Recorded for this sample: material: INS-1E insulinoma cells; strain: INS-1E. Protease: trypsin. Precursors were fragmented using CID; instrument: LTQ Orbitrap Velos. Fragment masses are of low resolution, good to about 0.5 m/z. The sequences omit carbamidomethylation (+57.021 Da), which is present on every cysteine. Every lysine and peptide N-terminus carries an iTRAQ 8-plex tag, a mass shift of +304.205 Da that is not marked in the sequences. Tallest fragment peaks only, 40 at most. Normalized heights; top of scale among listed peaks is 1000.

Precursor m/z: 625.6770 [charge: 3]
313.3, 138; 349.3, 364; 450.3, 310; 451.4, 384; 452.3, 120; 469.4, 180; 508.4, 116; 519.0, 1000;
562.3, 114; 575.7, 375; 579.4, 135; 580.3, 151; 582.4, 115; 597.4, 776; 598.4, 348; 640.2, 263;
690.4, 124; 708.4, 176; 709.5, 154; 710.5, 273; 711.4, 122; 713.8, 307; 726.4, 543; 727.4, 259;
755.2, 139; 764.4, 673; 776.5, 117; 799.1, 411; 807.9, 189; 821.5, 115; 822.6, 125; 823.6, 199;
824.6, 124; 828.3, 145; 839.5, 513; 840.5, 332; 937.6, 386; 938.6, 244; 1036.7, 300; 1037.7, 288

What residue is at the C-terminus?
Arginine, i.e. R.

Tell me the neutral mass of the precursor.
Taking the proton mass 1.00728 off the m/z and then multiplying by 3 gives 1874.009 Da.

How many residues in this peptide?
Number of residues: 13.

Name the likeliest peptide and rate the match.
YELLNVLEFTSSR
Assignment confidence: 0.99

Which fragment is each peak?
b6^2 at 519.0, y5 or b2 at 597.4, b10^2 at 764.4, y6 at 726.4, y7 at 839.5, b5 at 937.6, b7^2 at 575.7, y3 at 349.3, y7 13C at 840.5, y4 at 450.3, b9^2 at 713.8, b6 at 1036.7, b3 at 710.5, y11^2 or b8^2 at 640.2, y6 13C at 727.4, b4 at 823.6, b11^2 at 807.9, y6-H2O at 708.4, y5-NH3 or b2-NH3 at 580.3, b10-H2O^2 at 755.2, b2-H2O or y5-H2O at 579.4, b4 13C at 824.6, b3 13C at 711.4, y7-H2O at 821.5

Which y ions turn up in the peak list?
y3, y4, y6 and y7.

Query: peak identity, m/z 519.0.
Assignment for m/z 519.0: b6^2, i.e. the first 6 residues (YELLNV), charge 2+.

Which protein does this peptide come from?
Phospholipid-transporting ATPase (Atp8a1, A6JDA0, Rattus norvegicus), residues 526 to 538.

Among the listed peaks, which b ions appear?
b3, b4, b5, b6, b7, b9, b10 and b11.